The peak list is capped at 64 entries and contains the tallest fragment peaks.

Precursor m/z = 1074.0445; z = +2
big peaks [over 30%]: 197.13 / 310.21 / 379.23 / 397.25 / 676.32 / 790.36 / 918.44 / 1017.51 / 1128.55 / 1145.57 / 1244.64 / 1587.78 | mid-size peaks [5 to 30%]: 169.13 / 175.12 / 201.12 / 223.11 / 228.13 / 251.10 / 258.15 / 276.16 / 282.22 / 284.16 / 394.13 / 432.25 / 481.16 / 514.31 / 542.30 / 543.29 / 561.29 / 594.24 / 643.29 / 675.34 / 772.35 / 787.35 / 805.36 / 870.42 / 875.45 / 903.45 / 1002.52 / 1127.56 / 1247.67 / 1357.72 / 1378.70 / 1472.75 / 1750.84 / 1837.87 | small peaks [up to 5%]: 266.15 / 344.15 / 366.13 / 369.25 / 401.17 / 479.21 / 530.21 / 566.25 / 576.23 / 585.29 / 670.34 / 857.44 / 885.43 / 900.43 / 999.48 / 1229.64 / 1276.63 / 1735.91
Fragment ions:
b7+ 790.36
b2+ 197.13
y11+ 1244.64
y8+ 918.44
b4-H2O+ 379.23
y10+ 1145.57
b4+ 397.25
y9+ 1017.51
b3+ 310.21
y14+ 1587.78
y10-NH3+ 1128.55
y6+ 676.32
y7+ 805.36
b8+ 903.45
y5+ 561.29
y4+ 432.25
y16+ 1837.87
internal SYDD 481.16
y13+ 1472.75
y15+ 1750.84
a2+ 169.13
b5-H2O+ 542.30
y12+ 1357.72
b6+ 675.34
b7-H2O+ 772.35
a8+ 875.45
b9+ 1002.52
y2+ 276.16
a3+ 282.22
y2-H2O+ 258.15
y7-H2O+ 787.35
internal SY-CO 223.11
internal SY 251.10
internal YDD 394.13
internal IS 201.12
internal VQ 228.13
y10-H2O+ 1127.56
b11+ 1229.64
internal SYD 366.13
internal ISYD 479.21
y8-H2O+ 900.43
b8-H2O+ 885.43
a4+ 369.25
internal DEGV 401.17
internal DDI 344.15
Best hit: (+26)-LGISYDDIVQVLEDEGVEK (prob. 0.90)
PTMs: an acetaldehyde adduct on the N-terminus
Calculated mass: 2146.0681 Da
Precursor error: +2.9 ppm
Intensity explained: 90%
Bonds covered: 15 of 18
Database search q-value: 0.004
Source protein: Transaldolase (tal2, A0ABY3ZE15)
Position in protein: 330-348
Measured neutral mass: 2146.074 Da
Order not fixed by the main ion series: L1-G2, G16-V17, E18-K19

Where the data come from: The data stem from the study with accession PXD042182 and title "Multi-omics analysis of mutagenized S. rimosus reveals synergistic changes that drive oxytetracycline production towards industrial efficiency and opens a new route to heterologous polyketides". Organism(s): Streptomyces rimosus subsp. rimosus. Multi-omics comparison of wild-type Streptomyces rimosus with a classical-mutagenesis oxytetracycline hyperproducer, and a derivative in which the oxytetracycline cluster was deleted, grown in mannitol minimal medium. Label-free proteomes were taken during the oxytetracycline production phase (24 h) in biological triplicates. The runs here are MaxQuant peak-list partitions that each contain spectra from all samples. The digest was prepared with trypsin. MS/MS acquired on Q Exactive HF. Fragment m/z values are singly charged equivalents where a charge could be assigned, and as recorded otherwise.